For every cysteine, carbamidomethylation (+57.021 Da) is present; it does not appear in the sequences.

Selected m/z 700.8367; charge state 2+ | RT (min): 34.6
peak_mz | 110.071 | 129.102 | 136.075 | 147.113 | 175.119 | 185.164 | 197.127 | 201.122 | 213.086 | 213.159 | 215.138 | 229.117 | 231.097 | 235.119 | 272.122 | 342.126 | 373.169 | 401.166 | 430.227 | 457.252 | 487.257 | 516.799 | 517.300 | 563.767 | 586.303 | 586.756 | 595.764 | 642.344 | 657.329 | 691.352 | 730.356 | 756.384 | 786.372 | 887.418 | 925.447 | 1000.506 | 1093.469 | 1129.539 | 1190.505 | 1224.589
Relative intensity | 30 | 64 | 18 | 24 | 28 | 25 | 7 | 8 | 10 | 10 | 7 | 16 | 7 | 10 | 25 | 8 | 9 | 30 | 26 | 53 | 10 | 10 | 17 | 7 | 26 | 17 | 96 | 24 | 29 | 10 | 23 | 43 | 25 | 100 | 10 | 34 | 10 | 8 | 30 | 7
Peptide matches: {"GDVEITEAEPQGR": "99%"}
Chemical formula: C57H93N17O24
Explained intensity: 36%
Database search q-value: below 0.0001
From protein: Lamin Dm0 (100122279, A0A7M7GAW3)
Position in protein: 461-473
Species: Nasonia vitripennis
Observed mass: 1399.659 Da
Residues the ladder does not order: G1-V3, A8-E9, P10-G12
Fragment matches:
175.119 → y1
457.252 → y4
657.329 → y6
786.372 → y7
887.418 → y8
1000.506 → y9
1129.539 → y10
272.122 → b3
401.166 → b4
373.169 → a4

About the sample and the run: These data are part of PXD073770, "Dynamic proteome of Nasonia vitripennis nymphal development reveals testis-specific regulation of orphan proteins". The biological source of the sample is Nasonia vitripennis. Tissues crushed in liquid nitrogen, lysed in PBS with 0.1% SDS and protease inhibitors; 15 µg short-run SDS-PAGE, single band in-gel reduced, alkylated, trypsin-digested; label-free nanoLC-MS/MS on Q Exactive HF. Cleaved with trypsin. Instrument for these spectra: Q Exactive HF.